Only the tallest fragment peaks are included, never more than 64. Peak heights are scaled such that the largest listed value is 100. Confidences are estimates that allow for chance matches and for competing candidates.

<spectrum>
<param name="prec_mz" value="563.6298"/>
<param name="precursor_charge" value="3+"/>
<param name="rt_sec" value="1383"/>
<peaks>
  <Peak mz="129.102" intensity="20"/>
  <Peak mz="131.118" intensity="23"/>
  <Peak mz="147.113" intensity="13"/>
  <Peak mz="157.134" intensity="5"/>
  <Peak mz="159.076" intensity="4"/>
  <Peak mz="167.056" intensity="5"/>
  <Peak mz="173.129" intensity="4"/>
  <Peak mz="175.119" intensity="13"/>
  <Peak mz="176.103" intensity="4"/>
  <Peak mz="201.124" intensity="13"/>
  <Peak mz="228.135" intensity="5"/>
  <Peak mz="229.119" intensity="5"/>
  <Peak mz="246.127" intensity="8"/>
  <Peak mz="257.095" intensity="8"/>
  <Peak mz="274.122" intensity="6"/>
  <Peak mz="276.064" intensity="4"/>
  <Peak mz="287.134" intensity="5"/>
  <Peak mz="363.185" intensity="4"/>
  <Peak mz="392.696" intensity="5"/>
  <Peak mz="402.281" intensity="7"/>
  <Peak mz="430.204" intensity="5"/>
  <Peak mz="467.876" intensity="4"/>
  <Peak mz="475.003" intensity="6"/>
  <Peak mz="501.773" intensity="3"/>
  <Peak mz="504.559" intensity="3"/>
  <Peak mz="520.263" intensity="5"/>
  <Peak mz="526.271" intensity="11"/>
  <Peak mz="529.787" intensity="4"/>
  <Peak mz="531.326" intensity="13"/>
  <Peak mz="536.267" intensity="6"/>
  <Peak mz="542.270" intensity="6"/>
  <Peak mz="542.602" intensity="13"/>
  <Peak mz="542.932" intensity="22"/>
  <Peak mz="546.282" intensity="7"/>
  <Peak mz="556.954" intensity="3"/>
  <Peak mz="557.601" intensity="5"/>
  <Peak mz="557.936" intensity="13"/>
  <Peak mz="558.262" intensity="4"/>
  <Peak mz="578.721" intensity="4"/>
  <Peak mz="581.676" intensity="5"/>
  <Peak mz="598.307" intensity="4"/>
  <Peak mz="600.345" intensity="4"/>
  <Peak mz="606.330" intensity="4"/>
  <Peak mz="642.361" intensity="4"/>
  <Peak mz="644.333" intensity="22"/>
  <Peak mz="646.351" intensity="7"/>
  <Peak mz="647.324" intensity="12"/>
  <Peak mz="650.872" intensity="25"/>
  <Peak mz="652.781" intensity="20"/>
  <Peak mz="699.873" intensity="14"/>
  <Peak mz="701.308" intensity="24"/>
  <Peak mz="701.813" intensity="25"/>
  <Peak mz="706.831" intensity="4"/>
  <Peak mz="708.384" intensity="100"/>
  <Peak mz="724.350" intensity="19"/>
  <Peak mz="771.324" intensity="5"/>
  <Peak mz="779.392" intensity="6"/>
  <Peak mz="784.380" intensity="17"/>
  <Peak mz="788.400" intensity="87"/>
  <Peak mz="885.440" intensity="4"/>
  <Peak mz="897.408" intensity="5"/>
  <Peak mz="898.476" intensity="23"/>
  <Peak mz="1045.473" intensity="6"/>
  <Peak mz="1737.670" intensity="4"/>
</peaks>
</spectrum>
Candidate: LC(+57.02)DTLRGQVDEVRK
Probability: 0.99
Modified residues: carbamidomethylation on C2; Elemental formula: C69H121N23O24S; Precursor error: +0.0 ppm; Matched intensity: 42%; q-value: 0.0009; Precursor neutral mass: 1687.868 Da
Peak labels: y1 at 147.113; y3 at 402.281; y4 at 531.326; y5 at 646.351; y10++ at 600.345; y11++ at 650.872; y12++ at 708.384; y13++ at 788.400; b2 at 274.122; y1-H2O at 129.102; y11-NH3++ at 642.361; y12-NH3++ at 699.873; y13-H2O++ at 779.392; a2 at 246.127

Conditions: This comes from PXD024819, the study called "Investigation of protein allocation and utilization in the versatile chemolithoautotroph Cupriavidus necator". This one is from Cupriavidus necator H16. Conditions of this sample: strain: H16 (DSM 428); genome: GCA_000009285.2; material: whole cells; setting: chemostat steady state; medium: minimal medium, ammonium limitation (fructose carbon source); dilution rate: 0.20 per hour. For digestion, trypsin was used. Fragment spectra were generated by HCD and measured on Q Exactive HF.